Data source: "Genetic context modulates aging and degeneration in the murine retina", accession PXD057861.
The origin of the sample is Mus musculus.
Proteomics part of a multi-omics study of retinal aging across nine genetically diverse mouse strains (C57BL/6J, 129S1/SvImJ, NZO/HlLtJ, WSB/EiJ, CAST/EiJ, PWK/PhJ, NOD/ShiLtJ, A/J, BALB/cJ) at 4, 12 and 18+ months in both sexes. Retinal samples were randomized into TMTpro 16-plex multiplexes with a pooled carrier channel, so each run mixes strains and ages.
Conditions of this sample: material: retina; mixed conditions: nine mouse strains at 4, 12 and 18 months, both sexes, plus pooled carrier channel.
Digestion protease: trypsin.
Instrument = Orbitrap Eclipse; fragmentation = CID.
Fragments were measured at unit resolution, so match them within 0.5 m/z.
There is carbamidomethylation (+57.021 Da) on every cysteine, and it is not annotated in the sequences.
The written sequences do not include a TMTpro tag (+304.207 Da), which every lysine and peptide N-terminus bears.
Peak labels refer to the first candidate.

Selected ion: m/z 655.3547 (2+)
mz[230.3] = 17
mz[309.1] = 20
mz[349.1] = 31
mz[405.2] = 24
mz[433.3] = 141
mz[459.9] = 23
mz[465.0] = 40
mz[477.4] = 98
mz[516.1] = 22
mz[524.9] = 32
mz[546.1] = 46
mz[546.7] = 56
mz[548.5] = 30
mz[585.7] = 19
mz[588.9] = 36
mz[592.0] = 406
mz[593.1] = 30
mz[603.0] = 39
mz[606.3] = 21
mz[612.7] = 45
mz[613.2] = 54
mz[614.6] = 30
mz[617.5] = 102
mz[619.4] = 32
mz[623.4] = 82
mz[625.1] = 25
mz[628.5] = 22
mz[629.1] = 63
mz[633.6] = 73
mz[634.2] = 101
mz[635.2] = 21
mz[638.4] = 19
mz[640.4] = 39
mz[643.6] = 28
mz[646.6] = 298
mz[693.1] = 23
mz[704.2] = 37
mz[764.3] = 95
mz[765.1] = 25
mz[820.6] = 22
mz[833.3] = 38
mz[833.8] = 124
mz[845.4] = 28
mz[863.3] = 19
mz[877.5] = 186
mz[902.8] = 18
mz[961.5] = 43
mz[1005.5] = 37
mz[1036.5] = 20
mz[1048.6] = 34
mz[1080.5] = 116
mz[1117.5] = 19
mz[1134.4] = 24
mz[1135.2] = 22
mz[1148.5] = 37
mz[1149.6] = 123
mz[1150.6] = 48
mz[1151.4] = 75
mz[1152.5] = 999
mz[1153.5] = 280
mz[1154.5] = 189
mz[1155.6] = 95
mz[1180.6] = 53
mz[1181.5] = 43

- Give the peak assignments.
  - y3, 349.1
- a1, 405.2
- b1, 433.3
- y4, 477.4
- y5, 606.3
- b3, 617.5
- parent-H2O^2, 646.6
- y7, 764.3
- y8, 877.5
- b6, 961.5
- b7, 1048.6
- b8-H2O, 1117.5

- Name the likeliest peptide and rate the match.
  QIASEQSSR
Reliability: 0.99

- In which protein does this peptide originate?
  Saccharopine dehydrogenase-like oxidoreductase (Sccpdh, Q8R127), residues 31 to 39.

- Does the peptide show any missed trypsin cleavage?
  Missed sites: 0.